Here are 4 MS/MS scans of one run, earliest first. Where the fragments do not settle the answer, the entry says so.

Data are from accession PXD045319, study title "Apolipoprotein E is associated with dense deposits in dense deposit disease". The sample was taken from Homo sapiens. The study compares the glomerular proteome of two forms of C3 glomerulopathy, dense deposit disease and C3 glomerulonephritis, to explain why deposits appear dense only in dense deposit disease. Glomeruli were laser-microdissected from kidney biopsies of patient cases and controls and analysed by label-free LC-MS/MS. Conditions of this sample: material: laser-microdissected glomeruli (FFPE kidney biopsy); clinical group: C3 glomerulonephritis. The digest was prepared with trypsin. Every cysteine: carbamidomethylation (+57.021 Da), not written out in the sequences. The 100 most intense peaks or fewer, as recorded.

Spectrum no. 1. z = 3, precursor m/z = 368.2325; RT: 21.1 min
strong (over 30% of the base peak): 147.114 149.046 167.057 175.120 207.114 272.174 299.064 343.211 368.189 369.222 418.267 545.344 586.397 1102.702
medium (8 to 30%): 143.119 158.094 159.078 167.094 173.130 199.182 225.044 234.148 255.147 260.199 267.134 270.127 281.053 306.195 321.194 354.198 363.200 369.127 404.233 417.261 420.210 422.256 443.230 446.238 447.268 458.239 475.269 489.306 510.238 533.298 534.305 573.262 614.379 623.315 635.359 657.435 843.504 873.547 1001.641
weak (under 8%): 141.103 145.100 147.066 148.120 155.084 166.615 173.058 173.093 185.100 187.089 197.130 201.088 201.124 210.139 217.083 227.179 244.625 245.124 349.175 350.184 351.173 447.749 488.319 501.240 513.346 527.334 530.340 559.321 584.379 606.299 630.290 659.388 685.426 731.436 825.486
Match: TKK[Methyl]ELASALK
Certainty: 85%
Other candidates: TK[Methyl]KELASALK 5%
These differ only in where the modification sits.
Elemental formula: C49H91N13O15; Observed mass: 1101.676 Da
Peaks accounted for for the leading candidate: y1 (147.11), y4-NH3^2 (201.12), y2 (260.20), b6^2 (343.21), y4 (418.27), b8^2 (422.26), y5 (489.31), y6-H2O (584.38), a6 (657.44), b6 (685.43), y7 (731.44), b8-H2O (825.49), b8 (843.50), y8 (873.55), y9 (1001.64)

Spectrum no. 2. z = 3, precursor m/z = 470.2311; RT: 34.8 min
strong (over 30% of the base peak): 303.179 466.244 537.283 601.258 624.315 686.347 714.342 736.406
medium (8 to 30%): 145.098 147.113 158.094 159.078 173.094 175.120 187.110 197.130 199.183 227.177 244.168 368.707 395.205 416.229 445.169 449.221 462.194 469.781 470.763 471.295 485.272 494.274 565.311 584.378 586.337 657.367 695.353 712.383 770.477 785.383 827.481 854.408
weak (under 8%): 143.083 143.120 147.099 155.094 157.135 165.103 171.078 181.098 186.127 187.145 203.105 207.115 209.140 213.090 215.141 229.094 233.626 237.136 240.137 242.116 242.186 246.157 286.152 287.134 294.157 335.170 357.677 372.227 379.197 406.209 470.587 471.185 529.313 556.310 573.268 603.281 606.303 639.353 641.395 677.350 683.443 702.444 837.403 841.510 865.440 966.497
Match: CFHK[Formyl]LASAYGAR
Certainty: 90%
Elemental formula: C62H93N19O17S; Source protein: Galectin-3-binding protein (LGALS3BP, Q08380); Species: Homo sapiens; Observed mass: 1407.671 Da
Peaks accounted for: y1-NH3 (158.09), internal-AS (159.08), y1 (175.12), y4^2 (233.63), y2 (246.16), y3-NH3 (286.15), internal-HK[Formyl] (294.16), y3 (303.18), b5^2 (357.68), b3 (445.17), y4-NH3 (449.22), y4 (466.24), y5 (537.28), b10-H2O^2 (573.27), b4 (601.26), y6-H2O (606.30), y6 (624.32), a5 (686.35), y7 (695.35), b5 (714.34), b6 (785.38), b7-H2O (854.41)

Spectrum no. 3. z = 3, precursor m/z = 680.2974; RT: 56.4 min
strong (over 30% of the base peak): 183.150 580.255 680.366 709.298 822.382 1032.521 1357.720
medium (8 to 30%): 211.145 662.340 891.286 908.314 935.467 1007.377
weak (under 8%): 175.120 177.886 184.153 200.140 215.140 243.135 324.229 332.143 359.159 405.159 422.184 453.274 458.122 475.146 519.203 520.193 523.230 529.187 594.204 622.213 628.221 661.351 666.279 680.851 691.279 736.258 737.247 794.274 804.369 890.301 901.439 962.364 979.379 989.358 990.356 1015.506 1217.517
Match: CGPCFNN[Deamidated]GVPILEGTSCR
Certainty: 80%
Other candidates: CGPCFN[Deamidated]NGVPILEGTSCR 15%
These differ only in where the modification sits.
Source protein: Complement component C8 alpha chain (C8A, P07357); Species: Homo sapiens; Observed mass: 2037.870 Da
Peaks accounted for for the leading candidate: y1 (175.12), internal-PI-CO (183.15), internal-PI-CO+i (184.15), internal-PI (211.15), internal-LE-CO (215.14), internal-LE (243.14), internal-PIL (324.23), y3-NH3 (405.16), y3 (422.18), internal-PILE (453.27), b4 (475.15), internal-PCFN (519.20), y4 (523.23), y5 (580.26), b5 (622.21), y6 (709.30), b6 (736.26), y7-H2O (804.37), y7 (822.38), b8-H2O (890.30), b8-NH3 (891.29), b8 (908.31), y8 (935.47), a9 (979.38), b9-H2O (989.36), b9-NH3 (990.36), b9 (1007.38), y9 (1032.52), b11 (1217.52)

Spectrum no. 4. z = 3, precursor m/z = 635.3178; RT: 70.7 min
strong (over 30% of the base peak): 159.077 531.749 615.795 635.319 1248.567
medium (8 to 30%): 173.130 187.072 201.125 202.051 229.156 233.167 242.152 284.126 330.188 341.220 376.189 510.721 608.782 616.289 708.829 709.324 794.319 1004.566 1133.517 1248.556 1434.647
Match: DAPDHQELNLDVSLQLP
Certainty: 90%
Elemental formula: C82H130N22O30; Source protein: Complement C3 (C3, P01024); Species: Homo sapiens; Observed mass: 1902.932 Da; Specificity: one end was not made by the enzyme
Peaks accounted for: a2 (159.08), b2 (187.07), y2 (229.16), b3 (284.13), internal-LNL (341.22), b9^2 (510.72), precursor^3 (635.32), b13-H2O^2 (708.83), b13-H2O^2+i (709.32), b10 (1133.52), b11 (1248.56), b13 (1434.65)